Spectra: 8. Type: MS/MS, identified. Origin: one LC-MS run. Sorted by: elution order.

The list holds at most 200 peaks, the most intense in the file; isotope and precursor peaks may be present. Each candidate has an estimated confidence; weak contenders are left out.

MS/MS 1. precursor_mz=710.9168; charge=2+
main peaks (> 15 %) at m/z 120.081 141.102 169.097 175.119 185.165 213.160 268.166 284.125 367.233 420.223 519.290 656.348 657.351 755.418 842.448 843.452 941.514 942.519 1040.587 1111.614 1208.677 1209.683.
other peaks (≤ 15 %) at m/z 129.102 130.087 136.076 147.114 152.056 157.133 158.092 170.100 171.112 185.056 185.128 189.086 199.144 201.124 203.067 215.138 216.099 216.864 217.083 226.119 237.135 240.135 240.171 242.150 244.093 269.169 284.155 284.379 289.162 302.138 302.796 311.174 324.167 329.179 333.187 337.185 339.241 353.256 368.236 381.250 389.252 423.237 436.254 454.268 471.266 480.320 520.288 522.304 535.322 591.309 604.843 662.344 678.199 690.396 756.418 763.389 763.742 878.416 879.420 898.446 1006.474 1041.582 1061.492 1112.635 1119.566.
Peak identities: y1 +R (175.119), y3 +GT (333.187), y4 +S (420.223), y5 +V (519.290), y6 +H (656.348), y7 +V (755.418), y8 +S (842.448), y9 +V (941.514), y9^2+ (471.266), y10 +V (1040.587), y11 +A (1111.614), y12 +P (1208.677), y12^2+ (604.843), b2 +VL (213.160), b4 +PA (381.250), b5 +V (480.320), y1-NH3 (158.092), a2 (185.165), a4 (353.256), int(PA-CO) (141.102), int(PA) (169.097), int(AV) (171.112), int(VV) (199.144), int(VH) (237.135), int(PAV) (268.166), int(SVH) (324.167), int(PAVV) (367.233), int(VSVH) (423.237), int(PAVVS) (454.268), int(PA) 13C (170.100), int(PAV) 13C (269.169), int(PAVV) 13C (368.236), y6 13C (657.351), y7 13C (756.418), y8 13C (843.452), y9 13C (942.519), y10 13C (1041.582), y12 13C (1209.683)
Candidates, best first: {"VLPAVVSVHVSGTR": "high"}
Modifications: none
Elemental formula: C63H109N19O18
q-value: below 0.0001
Order taken from the database: V1-L2, G12-T13

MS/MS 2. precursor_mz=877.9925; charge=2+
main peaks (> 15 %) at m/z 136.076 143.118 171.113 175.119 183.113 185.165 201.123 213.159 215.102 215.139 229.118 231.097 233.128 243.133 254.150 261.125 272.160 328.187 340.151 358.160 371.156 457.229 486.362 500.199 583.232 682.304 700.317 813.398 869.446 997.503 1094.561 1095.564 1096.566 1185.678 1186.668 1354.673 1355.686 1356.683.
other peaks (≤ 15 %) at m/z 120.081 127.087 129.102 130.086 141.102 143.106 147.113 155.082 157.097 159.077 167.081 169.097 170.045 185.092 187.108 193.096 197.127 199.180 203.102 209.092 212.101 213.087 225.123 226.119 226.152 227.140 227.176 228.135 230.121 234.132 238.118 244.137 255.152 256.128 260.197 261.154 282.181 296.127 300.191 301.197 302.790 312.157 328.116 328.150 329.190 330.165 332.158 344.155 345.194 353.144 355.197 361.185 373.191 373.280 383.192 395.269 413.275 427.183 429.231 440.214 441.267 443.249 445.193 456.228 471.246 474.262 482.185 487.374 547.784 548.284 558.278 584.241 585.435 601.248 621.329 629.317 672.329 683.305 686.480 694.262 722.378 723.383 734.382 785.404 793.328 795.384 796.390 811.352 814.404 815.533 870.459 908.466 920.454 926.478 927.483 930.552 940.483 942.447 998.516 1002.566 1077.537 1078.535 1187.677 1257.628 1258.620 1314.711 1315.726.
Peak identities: y1 +K (147.113), y2 +I (260.197), y3 +I (373.280), y4 +L (486.362), y5 +V (585.435), y6 +T (686.480), y7 +E (815.533), y8 +D (930.552), y11 +PSA (1185.678), y12 +E (1314.711), b2 +ID (229.118), b3 +V (328.187), b4 +I (441.267), y1-H2O (129.102), y1-NH3 (130.086), a2 (201.123), a3 (300.191), a4 (413.275), int(PSA-H2O) (238.118), int(PSA) (256.128), int(ETV-H2O) (312.157), int(ETV) (330.165), int(PSAD) (371.156), int(ETVL) (443.249), int(DETV) (445.193), int(DVIE) (457.229), int(PSADE) (500.199), int(PSADET) (601.248), b2 13C (230.121), a3 13C (301.197), b3 13C (329.190)
Candidates, best first: {"IDVIEPSADETVLIIK": "high"}
Modifications: none
Elemental formula: C79H135N17O27
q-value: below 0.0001
Order taken from the database: I1-D2, P6-A8
Further peaks fit a co-eluting peptide: AVTEPYPGAFTFLGER [z=2] - b2 (171.113), y1 (175.119), b3 (272.160), y3 (361.185), y6 (722.378), y7 (869.446), y8 (940.483), y9 (997.503), y10 (1094.561), y11 (1257.628), y12 (1354.673)

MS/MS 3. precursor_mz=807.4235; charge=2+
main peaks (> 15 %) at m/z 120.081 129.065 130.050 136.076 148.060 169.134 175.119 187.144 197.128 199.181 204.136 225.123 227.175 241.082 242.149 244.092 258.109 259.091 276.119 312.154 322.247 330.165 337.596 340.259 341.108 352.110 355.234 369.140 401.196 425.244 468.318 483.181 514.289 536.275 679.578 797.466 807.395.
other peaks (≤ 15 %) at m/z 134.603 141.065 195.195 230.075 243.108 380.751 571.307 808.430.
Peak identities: y1 +E (148.060), y2 +Q (276.119), b2 +LL (227.175), b3 +L (340.259), b4 +Q (468.318), y1-H2O (130.050), y2-H2O (258.109), y2-NH3 (259.091), b3-H2O (322.247), a2 (199.181), int(DN) (230.075), int(LQ) (242.149), int(NQ) (243.108), int(LDT-H2O) (312.154), int(LDT) (330.165), int(LLQ) (355.234)
Candidates, best first: {"LLLQLDTLADNQQE": "fairly high"}
Modifications: none
Elemental formula: C69H116N18O26
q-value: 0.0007
Order taken from the database: L5-Q12

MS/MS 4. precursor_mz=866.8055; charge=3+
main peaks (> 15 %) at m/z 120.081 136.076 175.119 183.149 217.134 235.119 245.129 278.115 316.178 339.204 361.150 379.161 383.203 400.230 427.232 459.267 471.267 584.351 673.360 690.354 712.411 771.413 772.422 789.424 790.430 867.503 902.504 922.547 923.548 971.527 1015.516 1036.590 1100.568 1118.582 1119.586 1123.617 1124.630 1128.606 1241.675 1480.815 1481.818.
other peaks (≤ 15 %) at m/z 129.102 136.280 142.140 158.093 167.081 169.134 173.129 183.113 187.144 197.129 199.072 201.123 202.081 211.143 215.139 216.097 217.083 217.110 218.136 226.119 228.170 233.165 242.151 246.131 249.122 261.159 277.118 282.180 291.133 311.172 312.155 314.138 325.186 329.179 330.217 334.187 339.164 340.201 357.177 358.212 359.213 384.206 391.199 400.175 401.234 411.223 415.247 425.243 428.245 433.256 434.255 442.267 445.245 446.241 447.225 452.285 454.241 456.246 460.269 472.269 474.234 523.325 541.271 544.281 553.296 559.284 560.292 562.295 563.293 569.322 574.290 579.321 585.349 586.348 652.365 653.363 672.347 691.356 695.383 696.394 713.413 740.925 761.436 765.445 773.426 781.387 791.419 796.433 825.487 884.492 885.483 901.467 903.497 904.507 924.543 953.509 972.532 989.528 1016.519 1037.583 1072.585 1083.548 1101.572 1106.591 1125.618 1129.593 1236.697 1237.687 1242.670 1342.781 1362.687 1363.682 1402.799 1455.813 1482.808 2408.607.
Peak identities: y1 +R (175.119), y3 +PQ (400.230), y4 +A (471.267), y5 +L (584.351), y6 +Q (712.411), y7 +L (825.487), y8 +P (922.547), y9 +N (1036.590), y10 +S (1123.617), y11 +I (1236.697), y13 +PF (1480.815), y13^2+ (740.925), b2 +HP (235.119), b3 +V (334.187), b4 +V (433.256), b4^2+ (217.134), b5 +E (562.295), b6 +Q (690.354), b7 +V (789.424), b8 +L (902.504), b9 +S (989.528), b10 +E (1118.582), b12 +PF (1362.687), y1-NH3 (158.093), y3-NH3 (383.203), y4-NH3 (454.241), y6-NH3 (695.383), y10-NH3 (1106.591), y14-H2O^2+ (796.433), b2-H2O (217.110), b3-H2O (316.178), b4-H2O (415.247), b5-H2O (544.281), b6-H2O (672.347), b7-H2O (771.413), b8-H2O (884.492), b8-NH3 (885.483), b9-H2O (971.527), b10-H2O (1100.568), int(PV-CO) (169.134), int(LS-CO) (173.129), int(LS-H2O) (183.113), int(PL-CO) (183.149), int(PV) (197.129), int(SE-H2O) (199.072), int(LS) (201.123), int(SN) (202.081), int(PL) (211.143), int(SE) (217.083), int(PQ) (226.119), int(FI-CO) (233.165), int(LQ) (242.151), int(PF) (245.129), int(FI) (261.159), int(LAP) (282.180), int(NPL) (325.186), int(VEQ-H2O) (339.164), int(PLQ) (339.204), int(VEQ) (357.177), int(PFI) (358.212), int(PFIS) (445.245), int(PLQL) (452.285), int(VVEQ) (456.246), int(PLQLA) (523.325), int(PVVEQ) (553.296), int(PFISN) (559.284), int(PVVEQV) (652.365), imm(F) (120.081), int(PF) 13C (246.131), int(PFI) 13C (359.213), y3-NH3 13C (384.206), y3 13C (401.234), b4 13C (434.255), y4 13C (472.269), b5 13C (563.293), y5 13C (585.349), y5 13C2 (586.348), int(PVVEQV) 13C (653.363), b6 13C (691.356), y6 13C (713.413), b7 13C (790.430), y8 13C (923.548), b9-H2O 13C (972.532), b10-H2O 13C (1101.572), b10 13C (1119.586), y10 13C (1124.630), b12 13C (1363.682), y13 13C (1481.818)
Candidates, best first: {"HPVVEQVLSEPFISNPLQLAPQR": "high"}
Modifications: none
Elemental formula: C118H188N32O34
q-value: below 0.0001
Order taken from the database: H1-P2, P11-F12, P21-Q22
Further peaks fit a co-eluting peptide: YNTLLLNEVVDGLNR [z=2] - b2 (278.115), b3 (379.161), y4 (459.267), y5 (574.290), y6 (673.360), y8 (901.467), y9 (1015.516), y10 (1128.606), y13 (1455.813)

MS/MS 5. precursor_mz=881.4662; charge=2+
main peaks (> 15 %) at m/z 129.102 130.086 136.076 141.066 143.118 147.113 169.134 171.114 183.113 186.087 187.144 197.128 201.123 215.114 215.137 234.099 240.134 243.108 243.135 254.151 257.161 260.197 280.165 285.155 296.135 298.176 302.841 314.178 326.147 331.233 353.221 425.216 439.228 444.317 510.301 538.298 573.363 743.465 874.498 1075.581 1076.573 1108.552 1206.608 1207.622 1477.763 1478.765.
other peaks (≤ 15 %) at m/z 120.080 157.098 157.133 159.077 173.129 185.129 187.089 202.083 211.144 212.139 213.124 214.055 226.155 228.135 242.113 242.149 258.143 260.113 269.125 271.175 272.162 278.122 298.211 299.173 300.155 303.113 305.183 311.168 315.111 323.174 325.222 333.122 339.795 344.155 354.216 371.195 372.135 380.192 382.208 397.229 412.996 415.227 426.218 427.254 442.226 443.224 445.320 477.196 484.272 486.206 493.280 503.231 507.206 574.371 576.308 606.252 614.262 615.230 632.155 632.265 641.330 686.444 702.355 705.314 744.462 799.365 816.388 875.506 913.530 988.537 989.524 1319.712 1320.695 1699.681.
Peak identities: y1 +K (147.113), y2 +L (260.197), y3 +A (331.233), y4 +I (444.317), y5 +E (573.363), y6 +L (686.444), y7 +G (743.465), y8 +M (874.498), y10 +SN (1075.581), y10^2+ (538.298), y12 +LM (1319.712), y14 +GT (1477.763), b3 +GGA (186.087), b4 +V (285.155), b6 +GT (443.224), y1-H2O (129.102), y1-NH3 (130.086), b6-H2O (425.216), a4 (257.161), a6 (415.227), int(GAV) (228.135), int(VGT-H2O) (240.134), int(GTL-H2O) (254.151), int(VGT) (258.143), int(GTL) (272.162), int(IAL) (298.211), int(GLE) (300.155), int(NMG) (303.113), int(MSN-H2O) (315.111), int(MSN) (333.122), int(LEIA) (427.254), b3 13C (187.089), b6-H2O 13C (426.218), y4 13C (445.320), y5 13C (574.371), y7 13C (744.462), y8 13C (875.506), y14 13C (1478.765)
Candidates, best first: {"GGAVGTLMSNMGLEIALK": "high"}
Modifications: none
Elemental formula: C75H132N20O24S2
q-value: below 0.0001
Order taken from the database: G1-A3, G5-T6, L7-M8, S9-N10

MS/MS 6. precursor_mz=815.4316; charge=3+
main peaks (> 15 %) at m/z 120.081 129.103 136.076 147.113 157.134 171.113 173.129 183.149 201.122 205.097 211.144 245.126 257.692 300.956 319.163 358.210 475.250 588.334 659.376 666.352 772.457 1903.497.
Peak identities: y1 +K (147.113), y3 +GD (319.163), y5 +GV (475.250), y6 +I (588.334), y7 +A (659.376), y8 +L (772.457), b2 +FG (205.097), y1-H2O (129.103), int(IG) (171.113), int(TV-CO) (173.129), int(PI-CO) (183.149), int(TV) (201.122), int(PI) (211.144), imm(F) (120.081)
Candidates, best first: {"FGVPIIC[Carbamidomethyl]TVIGEGGSGGALAIGVGDK": "fairly high"}
Modifications: carbamidomethylation on C7
Elemental formula: C108H178N28O34S
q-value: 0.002
Order taken from the database: F1-G2, V3-A18, G22-V23, G24-D25

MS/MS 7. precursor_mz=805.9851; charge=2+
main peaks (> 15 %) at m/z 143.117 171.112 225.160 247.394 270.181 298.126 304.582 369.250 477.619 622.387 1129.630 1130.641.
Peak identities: y10 (1129.630), b2 +GI (171.112), b3 +V (270.181), b4 +V (369.250), a2 (143.117), y10 13C (1130.641)
Candidates, best first: {"GIVVIPVDFAQLLAR": "fairly high"}
Modifications: none
Elemental formula: C76H127N19O19
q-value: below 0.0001
Order taken from the database: G1-I2, P6-R15

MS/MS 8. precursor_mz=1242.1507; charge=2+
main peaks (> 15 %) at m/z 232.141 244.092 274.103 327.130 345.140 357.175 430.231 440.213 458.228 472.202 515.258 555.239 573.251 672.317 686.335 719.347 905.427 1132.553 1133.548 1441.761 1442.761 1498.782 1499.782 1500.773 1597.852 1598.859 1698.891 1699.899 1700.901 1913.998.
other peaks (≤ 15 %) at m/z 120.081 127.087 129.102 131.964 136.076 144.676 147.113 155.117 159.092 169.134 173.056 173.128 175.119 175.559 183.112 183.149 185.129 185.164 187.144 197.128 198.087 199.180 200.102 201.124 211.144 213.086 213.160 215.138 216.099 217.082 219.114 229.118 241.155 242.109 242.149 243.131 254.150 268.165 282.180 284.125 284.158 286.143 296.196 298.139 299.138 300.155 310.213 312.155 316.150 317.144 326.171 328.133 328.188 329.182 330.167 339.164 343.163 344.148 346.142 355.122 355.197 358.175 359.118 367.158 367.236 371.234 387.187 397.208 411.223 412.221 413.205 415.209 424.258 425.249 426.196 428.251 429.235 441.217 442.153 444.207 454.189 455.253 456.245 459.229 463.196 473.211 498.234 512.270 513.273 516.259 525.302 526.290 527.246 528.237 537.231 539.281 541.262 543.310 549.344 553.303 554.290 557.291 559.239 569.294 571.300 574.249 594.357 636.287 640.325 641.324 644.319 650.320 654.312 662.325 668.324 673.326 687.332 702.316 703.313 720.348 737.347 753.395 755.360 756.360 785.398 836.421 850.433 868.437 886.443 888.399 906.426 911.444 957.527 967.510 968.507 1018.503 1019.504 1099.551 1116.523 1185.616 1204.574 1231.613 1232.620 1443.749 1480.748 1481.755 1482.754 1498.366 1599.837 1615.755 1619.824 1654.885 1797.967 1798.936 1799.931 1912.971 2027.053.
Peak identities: y1 +R (175.119), y2 +G (232.141), y5 +GPE (515.258), y6 +F (662.325), y7 +G (719.347), y8 +W (905.427), y9 +L (1018.503), y10 +N (1132.553), y11 +V (1231.613), y13 +PL (1441.761), y14 +G (1498.782), y15 +V (1597.852), y16 +T (1698.891), y17 +V (1797.967), y18 +D (1912.971), y23^2+ (1185.616), b2 +IT (215.138), b3 +D (330.167), b4 +G (387.187), b5 +A (458.228), b6 +L (571.300), b7 +D (686.335), b8 +V (785.398), b9 +T (886.443), y5-NH3 (498.234), y6-H2O (644.319), y7-NH3 (702.316), y8-NH3 (888.399), y14-NH3 (1481.755), b2-H2O (197.128), b3-H2O (312.155), b5-H2O (440.213), b6-H2O (553.303), b7-H2O (668.324), b9-H2O (868.437), b10-H2O (967.510), a2 (187.144), a5 (430.231), a6 (543.310), int(DG) (173.056), int(VT-CO) (173.128), int(VT-H2O) (183.112), int(PL-CO) (183.149), int(AL) (185.129), int(LV-CO) (185.164), int(VT) (201.124), int(PL) (211.144), int(LV) (213.160), int(TD) (217.082), int(LD) (229.118), int(GAL) (242.149), int(DGA) (244.092), int(VGP) (254.150), int(GPL) (268.165), int(TDG) (274.103), int(GPE) (284.125), int(DVT-H2O) (298.139), int(ALD) (300.155), int(PLV) (310.213), int(DVT) (316.150), int(LDV) (328.188), int(TDGA) (345.140), int(TVGP) (355.197), int(DGAL) (357.175), int(VGPL) (367.236), int(PLVN) (424.258), int(LDVT) (429.235), imm(F) (120.081), imm(W) (159.092), int(TDGA) 13C (346.142), int(DGAL) 13C (358.175), b5-H2O 13C (441.217), b5 13C (459.229), y5 13C (516.259), b7 13C (687.332), y7 13C (720.348), y8 13C (906.426), b10-H2O 13C (968.507), y9 13C (1019.504), y10 13C (1133.548), y11 13C (1232.620), y13 13C (1442.761), y14-NH3 13C (1482.754), y14 13C (1499.782), y14 13C2 (1500.773), y15 13C (1598.859), y16 13C (1699.899), y16 13C2 (1700.901)
Candidates, best first: {"ITDGALDVTVGPLVNLWGFGPEGR": "high"}
Modifications: none
Elemental formula: C113H175N29O34
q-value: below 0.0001
Order taken from the database: P12-L13, G20-E22

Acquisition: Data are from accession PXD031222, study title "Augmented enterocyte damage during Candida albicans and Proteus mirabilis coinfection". The study's record names Candida albicans and Proteus mirabilis HI4320. Sample conditions: strain: HI4320; medium: KBM cell culture medium; treatment: none (unconditioned medium); time: 5 h. The enzyme used for digestion was trypsin. The instrument in this experiment was Q Exactive HF.